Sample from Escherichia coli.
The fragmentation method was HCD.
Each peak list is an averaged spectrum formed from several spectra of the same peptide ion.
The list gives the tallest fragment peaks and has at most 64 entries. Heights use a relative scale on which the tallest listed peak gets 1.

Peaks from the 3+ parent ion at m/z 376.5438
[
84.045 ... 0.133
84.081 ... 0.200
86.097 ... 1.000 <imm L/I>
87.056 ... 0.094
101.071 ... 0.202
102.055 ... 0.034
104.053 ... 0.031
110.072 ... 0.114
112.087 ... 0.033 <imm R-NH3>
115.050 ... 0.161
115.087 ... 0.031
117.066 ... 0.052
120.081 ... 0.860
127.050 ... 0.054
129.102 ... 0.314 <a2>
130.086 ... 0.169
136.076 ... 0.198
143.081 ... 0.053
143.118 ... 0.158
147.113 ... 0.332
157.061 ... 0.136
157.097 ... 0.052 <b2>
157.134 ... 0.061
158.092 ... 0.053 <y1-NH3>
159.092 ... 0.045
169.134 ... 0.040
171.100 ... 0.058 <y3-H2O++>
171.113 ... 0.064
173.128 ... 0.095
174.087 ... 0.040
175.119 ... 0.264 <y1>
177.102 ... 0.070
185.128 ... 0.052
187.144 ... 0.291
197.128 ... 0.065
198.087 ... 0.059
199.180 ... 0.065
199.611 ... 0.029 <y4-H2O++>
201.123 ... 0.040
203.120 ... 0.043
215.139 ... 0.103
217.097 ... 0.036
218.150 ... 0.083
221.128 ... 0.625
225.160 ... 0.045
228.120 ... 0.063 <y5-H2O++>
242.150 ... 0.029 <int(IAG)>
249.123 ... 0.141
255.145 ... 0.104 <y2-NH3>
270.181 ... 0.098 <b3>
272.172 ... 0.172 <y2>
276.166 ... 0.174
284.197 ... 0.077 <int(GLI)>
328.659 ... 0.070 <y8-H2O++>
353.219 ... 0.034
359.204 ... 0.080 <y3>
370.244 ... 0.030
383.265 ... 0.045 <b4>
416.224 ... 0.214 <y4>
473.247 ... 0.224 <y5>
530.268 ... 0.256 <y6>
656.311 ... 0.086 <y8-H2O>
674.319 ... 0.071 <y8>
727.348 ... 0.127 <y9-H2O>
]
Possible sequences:
1. VGLIAGSGGGSPR - almost certain
Calculated mass: 1126.6095 Da
Matched intensity: 40%
Backbone bonds with an ion: 10 of 12
Source protein: 3-oxoacyl-[acyl-carrier-protein] synthase 1 (fabB, P0A953)